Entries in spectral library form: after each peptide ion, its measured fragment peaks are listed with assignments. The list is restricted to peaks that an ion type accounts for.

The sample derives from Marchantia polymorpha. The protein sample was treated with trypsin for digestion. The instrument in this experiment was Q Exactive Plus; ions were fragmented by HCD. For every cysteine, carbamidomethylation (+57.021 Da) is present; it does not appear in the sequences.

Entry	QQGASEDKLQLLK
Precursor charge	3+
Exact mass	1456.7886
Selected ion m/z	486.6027
MZ & Relative intensity & ion \\
101.071 & 38 & a1 \\
102.055 & 13 & E immonium \\
129.066 & 68 & GA internal \\
129.102 & 100 & y1-H2O \\
130.086 & 52 & y1-NH3 \\
147.112 & 91 & y1 \\
187.143 & 13 & y3 2+ \\
216.097 & 9 & GAS internal \\
217.081 & 11 & SE internal \\
239.113 & 14 & b2-H2O \\
240.097 & 51 & b2-NH3 \\
242.149 & 15 & LQ internal \\
244.128 & 10 & DK internal \\
260.196 & 32 & y2 \\
297.118 & 35 & b3-NH3 \\
355.233 & 15 & LQL internal \\
367.171 & 12 & b4-H2O \\
371.762 & 15 & y6 2+ \\
373.281 & 14 & y3 \\
429.276 & 28 & y7 2+ \\
480.599 & 82 & prec-H2O 3+ \\
484.311 & 11 & y4-NH3 \\
484.789 & 19 & y8-H2O 2+ \\
501.340 & 18 & y4 \\
534.261 & 13 & b10-H2O 2+ \\
537.313 & 72 & y9 2+ \\
572.831 & 16 & y10 2+ \\
583.247 & 12 & b6-H2O \\
590.801 & 10 & b11-H2O 2+ \\
592.334 & 8 & y11-H2O 2+ \\
601.341 & 86 & y11 2+ \\
614.422 & 34 & y5 \\
656.859 & 24 & y12-NH3 2+ \\
698.272 & 22 & b7-H2O \\
742.516 & 13 & y6 \\
857.541 & 23 & y7 \\
Confidence in the match: 0.99

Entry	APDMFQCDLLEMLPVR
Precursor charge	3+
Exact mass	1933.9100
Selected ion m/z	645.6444
MZ & Relative intensity & ion \\
101.071 & 3 & Q immonium \\
102.055 & 13 & E immonium \\
104.052 & 13 & M immonium \\
120.080 & 8 & F immonium \\
133.042 & 4 & C(cam) immonium \\
169.132 & 5 & PV-CO internal \\
175.118 & 25 & y1 \\
186.123 & 6 & y3 2+ \\
197.127 & 5 & PV internal \\
199.179 & 3 & LL-CO internal \\
215.138 & 7 & LE-CO internal \\
227.173 & 4 & LL internal \\
243.132 & 10 & LE internal \\
274.184 & 5 & y2 \\
276.063 & 8 & CD internal \\
284.122 & 5 & b3 \\
344.124 & 4 & PDM internal \\
353.226 & 3 & y3-H2O \\
354.212 & 16 & y3-NH3 \\
371.237 & 81 & y3 \\
374.173 & 3 & LEM internal \\
387.167 & 4 & a4 \\
404.120 & 4 & QCD internal \\
415.160 & 8 & b4 \\
467.294 & 4 & y4-NH3 \\
484.321 & 39 & y4 \\
491.193 & 4 & PDMF internal \\
534.231 & 3 & a5 \\
562.231 & 11 & b5 \\
615.360 & 67 & y5 \\
619.251 & 5 & PDMFQ internal \\
690.284 & 19 & b6 \\
726.392 & 10 & y6-H2O \\
744.401 & 100 & y6 \\
850.318 & 4 & b7 \\
857.485 & 34 & y7 \\
965.341 & 56 & b8 \\
1078.429 & 35 & b9 \\
1191.509 & 5 & b10 \\
Confidence in the match: 0.98

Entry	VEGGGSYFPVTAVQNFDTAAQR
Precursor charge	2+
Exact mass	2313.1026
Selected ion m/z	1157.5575
MZ & Relative intensity & ion \\
120.081 & 2 & F immonium \\
136.077 & 2 & Y immonium \\
175.118 & 7 & y1 \\
197.129 & 2 & PV internal \\
229.118 & 3 & b2 \\
298.177 & 2 & PVT internal \\
301.114 & 3 & EGGG internal \\
303.177 & 5 & y2 \\
369.214 & 2 & PVTA internal \\
374.213 & 7 & y3 \\
400.183 & 3 & b5 \\
445.251 & 5 & y4 \\
468.279 & 3 & PVTAV internal \\
469.203 & 4 & b6-H2O \\
546.298 & 14 & y5 \\
622.282 & 7 & a7 \\
632.266 & 10 & b7-H2O \\
650.279 & 8 & b7 \\
661.324 & 8 & y6 \\
750.880 & 2 & y14-NH3 2+ \\
759.387 & 7 & y14 2+ \\
769.351 & 7 & a8 \\
779.331 & 13 & b8-H2O \\
797.344 & 14 & b8 \\
808.393 & 6 & y7 \\
832.921 & 8 & y15 2+ \\
922.435 & 12 & y8 \\
993.464 & 2 & b10 \\
1033.463 & 3 & y9-NH3 \\
1050.495 & 22 & y9 \\
1149.563 & 17 & y10 \\
1220.600 & 17 & y11 \\
1321.645 & 25 & y12 \\
1420.719 & 5 & y13 \\
1517.768 & 100 & y14 \\
1664.838 & 17 & y15 \\
1827.901 & 4 & y16 \\
Confidence in the match: 0.99

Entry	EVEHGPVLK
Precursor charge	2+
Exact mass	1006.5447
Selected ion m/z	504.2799
MZ & Relative intensity & ion \\
101.108 & 4 & K immonium \\
102.055 & 13 & a1 \\
110.072 & 32 & H immonium \\
129.102 & 60 & y1-H2O \\
130.086 & 47 & y1-NH3 \\
147.113 & 99 & y1 \\
201.123 & 59 & a2 \\
211.108 & 14 & b2-H2O \\
229.118 & 15 & b2 \\
242.186 & 18 & y2-H2O \\
249.098 & 6 & EH-H2O internal \\
254.150 & 7 & GPV internal \\
260.196 & 100 & y2 \\
267.110 & 7 & EH internal \\
325.702 & 23 & y6 2+ \\
367.232 & 4 & GPVL internal \\
381.218 & 18 & y7-H2O 2+ \\
390.223 & 9 & y7 2+ \\
391.207 & 6 & HGPV internal \\
439.758 & 8 & y8 2+ \\
456.316 & 11 & y4 \\
477.207 & 15 & b4-H2O \\
495.275 & 63 & prec-H2O 2+ \\
513.339 & 43 & y5 \\
534.228 & 17 & b5-H2O \\
552.241 & 10 & b5 \\
631.282 & 6 & b6-H2O \\
650.397 & 28 & y6 \\
720.366 & 8 & a7 \\
730.352 & 32 & b7-H2O \\
748.361 & 27 & b7 \\
761.425 & 12 & y7-H2O \\
779.441 & 25 & y7 \\
843.436 & 12 & b8-H2O \\
861.443 & 14 & b8 \\
Confidence in the match: 0.99